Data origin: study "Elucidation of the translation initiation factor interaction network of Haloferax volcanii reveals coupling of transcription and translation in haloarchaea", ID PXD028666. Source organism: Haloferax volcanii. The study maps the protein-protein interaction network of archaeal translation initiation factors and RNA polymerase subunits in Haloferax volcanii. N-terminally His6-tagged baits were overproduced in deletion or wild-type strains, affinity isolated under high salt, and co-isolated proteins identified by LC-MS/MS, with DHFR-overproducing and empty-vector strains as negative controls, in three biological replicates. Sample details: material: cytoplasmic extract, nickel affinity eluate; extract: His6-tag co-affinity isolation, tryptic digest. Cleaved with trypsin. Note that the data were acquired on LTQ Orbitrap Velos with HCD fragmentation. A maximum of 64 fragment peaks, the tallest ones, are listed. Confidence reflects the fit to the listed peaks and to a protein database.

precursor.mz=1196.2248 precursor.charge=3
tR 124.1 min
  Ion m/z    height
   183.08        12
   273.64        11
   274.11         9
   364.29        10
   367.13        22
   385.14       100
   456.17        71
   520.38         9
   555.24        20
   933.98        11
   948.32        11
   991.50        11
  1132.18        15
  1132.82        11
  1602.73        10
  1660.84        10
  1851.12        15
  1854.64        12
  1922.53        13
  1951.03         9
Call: (-17.03)-QASDAVGGGLLGVDLMETGDDYTVHEVNHTVEFK (60%) or none of these (40%)
Ions assigned: 385.14: b4; 456.17: b5; 367.13: b4-H2O; 555.24: b6; 183.08: b2; 991.50: b12-H2O; 274.11: internal-ASD